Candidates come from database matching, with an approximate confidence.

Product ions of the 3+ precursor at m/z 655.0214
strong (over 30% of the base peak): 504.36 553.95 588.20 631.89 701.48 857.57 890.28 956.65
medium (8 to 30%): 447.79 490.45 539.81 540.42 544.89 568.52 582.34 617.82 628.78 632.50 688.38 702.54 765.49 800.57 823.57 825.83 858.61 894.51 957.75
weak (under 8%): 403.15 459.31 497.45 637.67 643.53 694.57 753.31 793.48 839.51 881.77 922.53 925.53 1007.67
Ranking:
1) LAEEKGHEIVGVIENTPK (0.99)
Modifications: none
Elemental formula: C86H143N23O29
Monoisotopic mass: 1962.0422 Da
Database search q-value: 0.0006
Protein match: 4-hydroxy-tetrahydrodipicolinate reductase (dapB, A6QGU7)
Protein positions: 18-35
Protein's organism: Staphylococcus aureus
Observed mass: 1962.042 Da
Stretches of unproven order: E4-H7, I13-E14, T16-K18
Interpreted peaks:
459.31 → y4
701.48 → y6
800.57 → y7
857.57 → y8
956.65 → y9
825.83 → y15++
890.28 → y16++
925.53 → y17++
765.49 → b7
894.51 → b8
447.79 → b8++
1007.67 → b9
504.36 → b9++
553.95 → b10++
582.34 → b11++
631.89 → b12++
540.42 → b15+++
839.51 → y8-H2O
544.89 → b10-H2O++ or y15-H2O+++
702.54 → y6 M+1
858.61 → y8 M+1
957.75 → y9 M+1

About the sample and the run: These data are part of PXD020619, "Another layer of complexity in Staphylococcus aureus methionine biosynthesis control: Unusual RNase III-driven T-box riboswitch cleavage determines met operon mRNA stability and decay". Material from Staphylococcus aureus subsp. aureus str. Newman was analysed. The sample: strain: Newman; material: cells; medium: chemically defined medium without methionine; treatment: methionine addition after methionine deprivation; dose: 10 mM methionine. The digesting enzyme was trypsin. MS2 resolution: low (0.5 m/z tolerance).